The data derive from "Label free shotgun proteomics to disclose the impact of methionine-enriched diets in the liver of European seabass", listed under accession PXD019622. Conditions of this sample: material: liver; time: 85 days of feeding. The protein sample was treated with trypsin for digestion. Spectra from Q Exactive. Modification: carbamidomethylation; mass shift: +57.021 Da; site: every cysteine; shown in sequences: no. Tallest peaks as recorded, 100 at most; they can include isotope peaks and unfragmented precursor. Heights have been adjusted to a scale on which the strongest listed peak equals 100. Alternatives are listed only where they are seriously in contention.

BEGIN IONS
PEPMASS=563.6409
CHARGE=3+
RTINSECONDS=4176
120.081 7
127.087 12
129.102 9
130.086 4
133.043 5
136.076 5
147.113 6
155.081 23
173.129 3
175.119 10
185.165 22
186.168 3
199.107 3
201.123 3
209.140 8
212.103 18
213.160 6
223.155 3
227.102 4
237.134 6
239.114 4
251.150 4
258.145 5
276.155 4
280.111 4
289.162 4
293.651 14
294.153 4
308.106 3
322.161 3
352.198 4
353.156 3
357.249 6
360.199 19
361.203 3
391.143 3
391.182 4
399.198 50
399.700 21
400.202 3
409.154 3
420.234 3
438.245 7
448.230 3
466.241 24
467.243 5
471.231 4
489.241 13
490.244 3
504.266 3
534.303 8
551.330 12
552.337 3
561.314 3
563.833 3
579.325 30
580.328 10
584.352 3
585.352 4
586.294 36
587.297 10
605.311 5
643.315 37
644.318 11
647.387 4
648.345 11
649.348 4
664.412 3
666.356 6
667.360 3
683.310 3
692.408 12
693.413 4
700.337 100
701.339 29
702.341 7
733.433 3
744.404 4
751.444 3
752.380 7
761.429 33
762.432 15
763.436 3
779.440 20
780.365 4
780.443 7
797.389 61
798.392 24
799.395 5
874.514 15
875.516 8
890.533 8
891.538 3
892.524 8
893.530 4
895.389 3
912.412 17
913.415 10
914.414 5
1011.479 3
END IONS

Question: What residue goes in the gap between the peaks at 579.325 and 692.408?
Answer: The separation is 113.083, consistent with leucine or isoleucine (L/I) at residue mass 113.084.

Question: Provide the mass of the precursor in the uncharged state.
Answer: The expression (m/z − 1.00728) × 3 evaluates to 1687.901 Da.

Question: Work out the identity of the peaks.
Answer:
175.119	y(1)+ +R
289.162	y(2)+ +N
360.199	y(3)+ +A
489.241	y(4)+ +E
586.294	y(5)+ +P
293.651	y(5)++
643.315	y(6)+ +G
322.161	y(6)++
700.337	y(7)+ +G
797.389	y(8)+ +P
399.198	y(8)++
466.241	b(4)+
579.325	b(5)+ +I
692.408	b(6)+ +L
779.440	b(7)+ +S
892.524	b(8)+ +L
471.231	y(4)-H2O+
683.310	y(7)-NH3+
780.365	y(8)-NH3+
448.230	b(4)-H2O+
561.314	b(5)-H2O+
761.429	b(7)-H2O+
874.514	b(8)-H2O+
438.245	a(4)+
551.330	a(5)+
664.412	a(6)+
751.444	a(7)+
127.087	int PG-CO
155.081	int PG
173.129	int LS-CO
199.107	int PE-CO
201.123	int LS
212.103	int PGG
223.155	int HI-CO
227.102	int PE
239.114	int TH
251.150	int HI
352.198	int THI
353.156	int NTH
294.153	y(5)++ 13C
361.203	y(3)+ 13C
399.700	y(8)++ 13C
400.202	y(8)++ 13C2
467.243	b(4)+ 13C
490.244	y(4)+ 13C
552.337	a(5)+ 13C
580.328	b(5)+ 13C
587.297	y(5)+ 13C
644.318	y(6)+ 13C
693.413	b(6)+ 13C
701.339	y(7)+ 13C
702.341	y(7)+ 13C2
762.432	b(7)-H2O+ 13C
763.436	b(7)-H2O+ 13C2
780.443	b(7)+ 13C
798.392	y(8)+ 13C
799.395	y(8)+ 13C2
875.516	b(8)-H2O+ 13C
893.530	b(8)+ 13C

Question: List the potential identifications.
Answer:
#1 LNTHILSLPGGPEANR - 99%
Probable second peptide in the scan: IVCFTIDEK (2+), giving y(1)+ 147.113, b(2)+ 213.160, y(2)+ 276.155, y(3)+ 391.182, y(4)+ 504.266, y(5)+ 605.311, y(6)+ 752.380, y(7)+ 912.412, y(8)+ 1011.479